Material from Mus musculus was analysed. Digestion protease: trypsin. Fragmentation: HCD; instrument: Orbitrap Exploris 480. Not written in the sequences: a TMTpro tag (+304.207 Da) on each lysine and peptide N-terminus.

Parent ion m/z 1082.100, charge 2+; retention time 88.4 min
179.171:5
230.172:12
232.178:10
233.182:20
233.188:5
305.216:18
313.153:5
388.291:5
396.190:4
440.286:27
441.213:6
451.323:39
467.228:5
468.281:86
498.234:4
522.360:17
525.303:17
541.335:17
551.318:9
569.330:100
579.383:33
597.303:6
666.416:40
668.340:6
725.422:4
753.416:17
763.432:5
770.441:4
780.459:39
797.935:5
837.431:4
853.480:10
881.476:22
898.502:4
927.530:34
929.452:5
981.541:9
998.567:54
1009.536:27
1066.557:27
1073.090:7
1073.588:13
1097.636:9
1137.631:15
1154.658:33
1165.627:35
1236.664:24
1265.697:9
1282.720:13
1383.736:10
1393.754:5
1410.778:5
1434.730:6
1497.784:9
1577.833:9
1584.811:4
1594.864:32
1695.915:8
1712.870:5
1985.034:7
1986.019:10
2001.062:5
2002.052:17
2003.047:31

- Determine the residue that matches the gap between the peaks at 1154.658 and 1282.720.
  The gap is 128.062, which matches glutamine (Q), residue mass 128.059.

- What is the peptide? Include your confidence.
  1) YTPSQQGVAFNSGAK: 0.99

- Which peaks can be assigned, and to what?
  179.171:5 ?
230.172:12 ?
232.178:10 ?
233.182:20 ?
233.188:5 ?
305.216:18 tag ion
313.153:5 PSQ internal
388.291:5 ?
396.190:4 ?
440.286:27 a1
441.213:6 PSQQ internal
451.323:39 y1
467.228:5 ?
468.281:86 b1
498.234:4 PSQQG internal
522.360:17 y2
525.303:17 ?
541.335:17 a2
551.318:9 b2-H2O
569.330:100 b2
579.383:33 y3
597.303:6 PSQQGV internal
666.416:40 y4
668.340:6 ?
725.422:4 a4
753.416:17 b4
763.432:5 y5-NH3
770.441:4 ?
780.459:39 y5
797.935:5 y13^2
837.431:4 ?
853.480:10 a5
881.476:22 b5
898.502:4 ?
927.530:34 y6
929.452:5 ?
981.541:9 y7-NH3
998.567:54 y7
1009.536:27 b6
1066.557:27 b7
1073.090:7 precursor-H2O^2
1073.588:13 precursor-NH3^2
1097.636:9 y8
1137.631:15 y9-NH3
1154.658:33 y9
1165.627:35 b8
1236.664:24 b9
1265.697:9 y10-NH3
1282.720:13 y10
1383.736:10 b10
1393.754:5 y11-NH3
1410.778:5 y11
1434.730:6 ?
1497.784:9 b11
1577.833:9 y13-NH3
1584.811:4 b12
1594.864:32 y13
1695.915:8 y14
1712.870:5 b14
1985.034:7 ?
1986.019:10 ?
2001.062:5 ?
2002.052:17 ?
2003.047:31 ?

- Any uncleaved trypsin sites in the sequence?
  The peptide contains none.

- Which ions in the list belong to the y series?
  y1, y2, y3, y4, y5, y6, y7, y8, y9, y10, y11, y13 and y14.

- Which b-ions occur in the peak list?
  b1, b2, b4, b5, b6, b7, b8, b9, b10, b11, b12 and b14.